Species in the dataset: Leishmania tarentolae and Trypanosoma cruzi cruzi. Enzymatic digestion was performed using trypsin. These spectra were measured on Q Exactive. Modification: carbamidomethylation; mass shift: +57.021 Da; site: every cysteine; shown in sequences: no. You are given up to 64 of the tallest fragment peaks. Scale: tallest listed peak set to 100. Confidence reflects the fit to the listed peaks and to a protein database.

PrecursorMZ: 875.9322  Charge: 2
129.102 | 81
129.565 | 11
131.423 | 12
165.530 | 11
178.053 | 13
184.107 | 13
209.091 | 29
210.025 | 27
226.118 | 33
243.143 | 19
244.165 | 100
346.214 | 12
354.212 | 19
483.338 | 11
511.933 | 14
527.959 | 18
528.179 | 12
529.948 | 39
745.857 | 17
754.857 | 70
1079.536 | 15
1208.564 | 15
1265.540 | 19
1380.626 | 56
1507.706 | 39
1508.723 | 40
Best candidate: NKKGDEYWMNLQPK, probable, 90%
Mods: none; Matched intensity: 68%; Bond coverage: 5 of 13; Precursor neutral mass: 1749.850 Da; Order not fixed by the main ion series: N1-K2, G4-D5, Y7-Q12, P13-K14
Labelled peaks: {"y_1-H2O+": 129.102, "b_2-NH3+": 226.118, "b_2+": 243.143, "y_2+": 244.165, "b_3-NH3+": 354.212, "y_12-H2O++": 745.857, "y_12++": 754.857, "y_8+": 1079.536, "y_9+": 1208.564, "y_11+": 1380.626, "b_12+": 1507.706, "y_12+": 1508.723}